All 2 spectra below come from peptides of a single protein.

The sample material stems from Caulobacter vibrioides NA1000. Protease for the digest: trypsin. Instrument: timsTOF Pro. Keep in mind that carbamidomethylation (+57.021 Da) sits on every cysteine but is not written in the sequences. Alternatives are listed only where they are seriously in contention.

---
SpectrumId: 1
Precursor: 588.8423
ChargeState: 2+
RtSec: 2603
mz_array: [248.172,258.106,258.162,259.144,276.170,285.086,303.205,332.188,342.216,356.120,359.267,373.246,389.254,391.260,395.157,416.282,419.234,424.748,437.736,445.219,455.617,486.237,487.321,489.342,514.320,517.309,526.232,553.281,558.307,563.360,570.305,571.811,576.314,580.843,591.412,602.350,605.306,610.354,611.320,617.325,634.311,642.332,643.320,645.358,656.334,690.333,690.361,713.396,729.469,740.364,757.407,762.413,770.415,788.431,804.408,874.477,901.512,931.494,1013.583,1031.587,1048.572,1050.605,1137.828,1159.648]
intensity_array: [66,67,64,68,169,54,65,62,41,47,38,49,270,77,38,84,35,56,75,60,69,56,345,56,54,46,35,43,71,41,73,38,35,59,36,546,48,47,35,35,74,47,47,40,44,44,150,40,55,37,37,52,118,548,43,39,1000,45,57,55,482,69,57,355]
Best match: KFIWDALGVK
Probability correct: 0.99
Fragment matches:
303.205  y3 +GVK
416.282  y4 +L
487.321  y5 +A
602.350  y6 +D
788.431  y7 +W
901.512  y8 +I
1048.572  y9 +F
276.170  b2 +KF
389.254  b3 +I
690.361  b5 +WD
874.477  b7 +AL
437.736  b7(2+)
931.494  b8 +G
770.415  y7-18
258.162  b2-18
259.144  b2-17
558.307  b4-17
248.172  a2
486.237  internal IWDA

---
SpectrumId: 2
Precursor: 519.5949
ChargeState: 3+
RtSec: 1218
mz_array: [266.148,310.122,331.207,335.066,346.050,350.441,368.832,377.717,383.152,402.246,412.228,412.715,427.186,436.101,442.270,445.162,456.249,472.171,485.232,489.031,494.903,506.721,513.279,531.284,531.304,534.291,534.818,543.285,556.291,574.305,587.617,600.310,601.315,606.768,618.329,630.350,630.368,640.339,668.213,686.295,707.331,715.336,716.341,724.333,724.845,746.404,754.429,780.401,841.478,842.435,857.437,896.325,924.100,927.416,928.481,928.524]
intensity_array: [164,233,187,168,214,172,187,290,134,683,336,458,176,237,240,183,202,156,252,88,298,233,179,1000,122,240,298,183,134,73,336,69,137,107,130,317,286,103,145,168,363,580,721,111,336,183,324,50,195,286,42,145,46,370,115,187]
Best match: ARLDSGDPDVEAGVR
Probability correct: 0.99
Fragment matches:
331.207  y3 +GVR
402.246  y4 +A
531.284  y5 +E
266.148  y5(2+)
630.350  y6 +V
842.435  y8 +PD
456.249  b4
543.285  b5 +S
600.310  b6 +G
715.336  b7 +D
927.416  b9 +PD
513.279  y5-18
412.715  y8-18(2+)

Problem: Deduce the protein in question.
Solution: Membrane alanine aminopeptidase (CCNA_01202, A0A0H3C5Y0).

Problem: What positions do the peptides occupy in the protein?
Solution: KFIWDALGVK (339-348), ARLDSGDPDVEAGVR (602-616).

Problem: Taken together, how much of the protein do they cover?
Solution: Coverage by residue: 25 of 807 (3%).